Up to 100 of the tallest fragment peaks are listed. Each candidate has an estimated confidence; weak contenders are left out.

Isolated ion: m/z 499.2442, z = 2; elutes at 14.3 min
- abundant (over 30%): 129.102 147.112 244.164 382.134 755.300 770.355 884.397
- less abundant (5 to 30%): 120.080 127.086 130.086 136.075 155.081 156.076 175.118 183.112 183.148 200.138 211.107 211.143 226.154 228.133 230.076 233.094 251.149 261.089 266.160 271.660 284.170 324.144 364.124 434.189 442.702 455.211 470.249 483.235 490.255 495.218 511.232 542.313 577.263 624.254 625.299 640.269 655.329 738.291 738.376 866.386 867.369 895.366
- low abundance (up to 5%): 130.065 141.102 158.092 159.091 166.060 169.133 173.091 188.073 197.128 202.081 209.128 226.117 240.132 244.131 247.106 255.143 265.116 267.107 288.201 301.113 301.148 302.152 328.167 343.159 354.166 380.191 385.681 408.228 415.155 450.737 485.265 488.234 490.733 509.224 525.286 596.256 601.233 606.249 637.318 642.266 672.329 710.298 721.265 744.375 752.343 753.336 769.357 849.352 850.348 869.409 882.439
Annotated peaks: 147.112: y1 +K, 284.170: y2 +H, 470.249: y3 +W, 655.329: y5 +GQ, 328.167: y5 2+, 770.355: y6 +D, 385.681: y6 2+, 884.397: y7 +N, 442.702: y7 2+, 228.133: b2 +IN, 343.159: b3 +D, 129.102: y1-H2O, 130.086: y1-NH3, 266.160: y2-H2O, 752.343: y6-H2O, 866.386: y7-H2O, 867.369: y7-NH3, 434.189: y7-NH3 2+, 211.107: b2-NH3, 200.138: a2, 490.733: prec-NH3 2+, 301.113: int DGQ, 415.155: int NDGQ, 509.224: int GQWH, 159.091: W immonium
Top hit: INDGQWHK (confidence 99%)
Modified residues: none
Chemical formula: C44H64N14O13
Calculated mass: 996.4777 Da
Error: -3.9 ppm
Matched intensity: 39%
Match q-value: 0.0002
From protein: Laminin subunit alpha-2 (Lama2, Q60675)
Likely also present: MEIHEDPK (2+, m/z 499.73): 244.164: y2, 261.089: b2, 488.234: y4, 511.232: b4, 640.269: b5, 738.376: y6, 755.300: b6

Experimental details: organism=Mus musculus. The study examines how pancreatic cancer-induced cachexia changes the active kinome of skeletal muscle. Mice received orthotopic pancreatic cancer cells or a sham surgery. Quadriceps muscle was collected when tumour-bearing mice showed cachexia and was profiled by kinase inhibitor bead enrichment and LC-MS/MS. Conditions of this sample: strain: C57BL/6J; material: quadriceps muscle; extract: multiplexed kinase inhibitor bead enrichment. Digestion was done with trypsin. How were the spectra acquired? On Q Exactive HF, using HCD.